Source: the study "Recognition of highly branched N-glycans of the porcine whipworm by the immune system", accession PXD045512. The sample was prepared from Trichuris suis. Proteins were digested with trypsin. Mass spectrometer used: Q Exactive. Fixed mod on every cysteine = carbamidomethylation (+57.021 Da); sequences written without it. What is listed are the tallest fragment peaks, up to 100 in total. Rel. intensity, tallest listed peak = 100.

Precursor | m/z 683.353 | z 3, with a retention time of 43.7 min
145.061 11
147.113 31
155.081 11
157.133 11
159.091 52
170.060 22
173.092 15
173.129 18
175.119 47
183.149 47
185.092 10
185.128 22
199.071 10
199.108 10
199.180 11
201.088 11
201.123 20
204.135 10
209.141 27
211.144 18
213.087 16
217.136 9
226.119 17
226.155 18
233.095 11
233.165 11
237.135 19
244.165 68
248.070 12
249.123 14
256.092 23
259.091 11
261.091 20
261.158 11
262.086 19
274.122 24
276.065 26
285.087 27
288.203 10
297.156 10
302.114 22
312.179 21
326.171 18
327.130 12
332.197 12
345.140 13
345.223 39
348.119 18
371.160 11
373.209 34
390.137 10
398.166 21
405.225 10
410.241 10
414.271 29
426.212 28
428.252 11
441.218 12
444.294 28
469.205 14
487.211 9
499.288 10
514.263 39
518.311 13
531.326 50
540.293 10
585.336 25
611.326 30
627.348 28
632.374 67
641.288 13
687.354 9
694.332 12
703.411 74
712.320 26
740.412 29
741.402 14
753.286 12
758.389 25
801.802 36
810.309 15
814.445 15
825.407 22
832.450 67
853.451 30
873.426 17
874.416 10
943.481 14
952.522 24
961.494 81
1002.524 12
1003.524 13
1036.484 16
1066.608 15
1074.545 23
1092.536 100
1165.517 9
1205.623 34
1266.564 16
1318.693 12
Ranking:
1) GSEAAAATALIMEEATSVGLR: almost certain
Mods: none
Matched intensity: 36%
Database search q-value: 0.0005
Order not shown by the fragments: G1-S2, E3-A4, A7-A9
Peak identities: 145.061 b2, 175.119 y1, 256.092 b3-H2O, 288.203 y2, 327.130 b4-H2O, 345.140 b4, 345.223 y3, 398.166 b5-H2O, 444.294 y4, 469.205 b6-H2O, 487.211 b6, 531.326 y5, 632.374 y6, 641.288 b8-H2O, 703.411 y7, 712.320 b9-H2O, 814.445 y8-H2O, 825.407 b10-H2O, 832.450 y8, 943.481 y9-H2O, 961.494 y9, 1092.536 y10, 1205.623 y11, 1318.693 y12